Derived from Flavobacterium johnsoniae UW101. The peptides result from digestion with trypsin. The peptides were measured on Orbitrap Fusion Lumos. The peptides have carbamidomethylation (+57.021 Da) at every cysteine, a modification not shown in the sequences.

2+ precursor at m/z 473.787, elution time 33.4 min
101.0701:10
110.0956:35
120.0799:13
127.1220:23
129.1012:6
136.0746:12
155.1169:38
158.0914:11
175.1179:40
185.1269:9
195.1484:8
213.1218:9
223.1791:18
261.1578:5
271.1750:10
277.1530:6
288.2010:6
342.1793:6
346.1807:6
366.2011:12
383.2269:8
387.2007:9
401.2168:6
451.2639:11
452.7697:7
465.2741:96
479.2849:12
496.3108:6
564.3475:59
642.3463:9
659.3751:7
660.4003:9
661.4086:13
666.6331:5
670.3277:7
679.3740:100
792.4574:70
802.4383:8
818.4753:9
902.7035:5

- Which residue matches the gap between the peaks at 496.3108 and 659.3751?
  They sit 163.0643 apart, and that matches tyrosine (Y) (residue mass 163.0633).

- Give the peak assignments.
  175.1179 (y1 +R) | 288.2010 (y2 +L) | 451.2639 (y3 +Y) | 564.3475 (y4 +I) | 679.3740 (y5 +D) | 792.4574 (y6 +L) | 155.1169 (b1 +[Delta:H(2)C(2)]-K) | 383.2269 (b3 +LD) | 496.3108 (b4 +I) | 659.3751 (b5 +Y) | 158.0914 (y1-NH3) | 271.1750 (y2-NH3) | 366.2011 (b3-NH3) | 479.2849 (b4-NH3) | 642.3463 (b5-NH3) | 127.1220 (a1) | 465.2741 (precursor-NH3²⁺) | 277.1530 (int(IY)) | 136.0746 (imm. Y)

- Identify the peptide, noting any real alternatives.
  [Delta:H(2)C(2)]-KLDIYLR, 90%

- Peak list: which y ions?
  y1, y2, y3, y4, y5 and y6.